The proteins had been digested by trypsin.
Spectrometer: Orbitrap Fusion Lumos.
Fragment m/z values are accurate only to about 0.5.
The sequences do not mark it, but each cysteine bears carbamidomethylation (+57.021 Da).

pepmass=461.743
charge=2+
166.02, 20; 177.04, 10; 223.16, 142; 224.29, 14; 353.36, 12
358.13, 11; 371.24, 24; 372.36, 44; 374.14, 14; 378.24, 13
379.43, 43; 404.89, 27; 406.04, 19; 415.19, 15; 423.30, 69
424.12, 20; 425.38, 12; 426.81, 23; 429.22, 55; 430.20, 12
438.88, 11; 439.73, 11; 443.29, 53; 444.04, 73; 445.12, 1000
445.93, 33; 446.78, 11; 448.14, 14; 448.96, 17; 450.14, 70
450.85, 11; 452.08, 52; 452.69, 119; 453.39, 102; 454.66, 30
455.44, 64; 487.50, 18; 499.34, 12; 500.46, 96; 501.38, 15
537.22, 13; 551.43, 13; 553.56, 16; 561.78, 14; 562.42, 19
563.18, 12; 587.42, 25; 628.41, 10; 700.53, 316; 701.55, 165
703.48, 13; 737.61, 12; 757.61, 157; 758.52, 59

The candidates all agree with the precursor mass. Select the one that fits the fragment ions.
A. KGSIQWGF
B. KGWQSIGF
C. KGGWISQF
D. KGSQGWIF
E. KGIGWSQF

(B)
b and y ion matches: 7 for A, 11 for B, 5 for C, 4 for D and 4 for E.

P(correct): 0.99
What each peak is: 166.02: y1; 223.16: y2; 372.36: b3; 423.30: y4; 424.12: y4 iso1; 452.69: precursor-18^2; 500.46: b4; 501.38: b4 iso1; 587.42: b5; 700.53: b6; 701.55: b6 iso1; 757.61: b7; 758.52: b7 iso1